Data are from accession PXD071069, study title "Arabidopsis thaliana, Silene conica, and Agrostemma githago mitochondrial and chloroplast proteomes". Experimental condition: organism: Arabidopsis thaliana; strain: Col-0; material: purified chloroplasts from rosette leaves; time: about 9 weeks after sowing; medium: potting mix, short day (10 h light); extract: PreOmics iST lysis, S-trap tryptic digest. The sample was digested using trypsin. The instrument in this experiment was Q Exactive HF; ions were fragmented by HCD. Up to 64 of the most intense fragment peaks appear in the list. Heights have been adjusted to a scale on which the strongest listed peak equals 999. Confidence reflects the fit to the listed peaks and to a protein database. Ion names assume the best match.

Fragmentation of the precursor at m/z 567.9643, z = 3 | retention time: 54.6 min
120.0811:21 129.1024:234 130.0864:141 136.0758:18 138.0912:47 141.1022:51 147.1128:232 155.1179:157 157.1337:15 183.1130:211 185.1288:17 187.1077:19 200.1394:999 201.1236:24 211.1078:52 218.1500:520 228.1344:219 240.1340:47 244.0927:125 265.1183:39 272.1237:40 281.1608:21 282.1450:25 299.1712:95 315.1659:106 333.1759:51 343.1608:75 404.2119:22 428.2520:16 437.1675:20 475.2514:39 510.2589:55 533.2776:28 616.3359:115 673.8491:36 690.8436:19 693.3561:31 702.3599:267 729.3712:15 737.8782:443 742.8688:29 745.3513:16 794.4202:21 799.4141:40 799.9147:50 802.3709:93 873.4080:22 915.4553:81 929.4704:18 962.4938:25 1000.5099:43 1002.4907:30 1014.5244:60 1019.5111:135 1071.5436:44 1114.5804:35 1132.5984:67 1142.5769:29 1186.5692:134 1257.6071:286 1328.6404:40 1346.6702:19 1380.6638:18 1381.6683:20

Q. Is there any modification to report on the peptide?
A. Modifications to report: none.

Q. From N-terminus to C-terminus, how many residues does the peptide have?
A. Peptide length = 17 residues.

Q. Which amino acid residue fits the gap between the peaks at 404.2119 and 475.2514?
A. The step is 71.0395; alanine (A) has residue mass 71.0371 and matches it.

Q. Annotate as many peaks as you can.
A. 147.1128: y1; 218.1500: y2; 333.1759: y3; 404.2119: y4; 475.2514: y5; 962.4938: y9; 1019.5111: y10; 510.2589: y10^2; 1132.5984: y11; 616.3359: y12^2; 673.8491: y13^2; 702.3599: y14^2; 737.8782: y15^2; 794.4202: y16^2; 228.1344: b2; 299.1712: b3; 742.8688: b15^2; 129.1024: y1-H2O; 130.0864: y1-NH3; 201.1236: y2-NH3; 315.1659: y3-H2O; 1002.4907: y10-NH3; 1114.5804: y11-H2O; 693.3561: y14-H2O^2; 729.3712: y15-NH3^2; 211.1078: b2-NH3; 281.1608: b3-H2O; 282.1450: b3-NH3; 200.1394: a2; 157.1337: internal LA-CO; 185.1288: internal LA; 244.0927: internal AGD; 272.1237: internal GDV; 343.1608: internal AGDV

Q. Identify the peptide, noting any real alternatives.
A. NLAGDVIGTRTEAADAK (prob. 99%)

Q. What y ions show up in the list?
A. y1, y2, y3, y4, y5, y9, y10, y11, y12, y13, y14, y15 and y16.

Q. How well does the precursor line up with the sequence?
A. Computed m/z 567.9637, giving +1.0 ppm error.

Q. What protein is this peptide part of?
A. Chlorophyll a-b binding protein CP29.1, chloroplastic (LHCB4.1, Q07473, Arabidopsis thaliana), residues 104 to 120 (not unique: other genes encoding it, 1).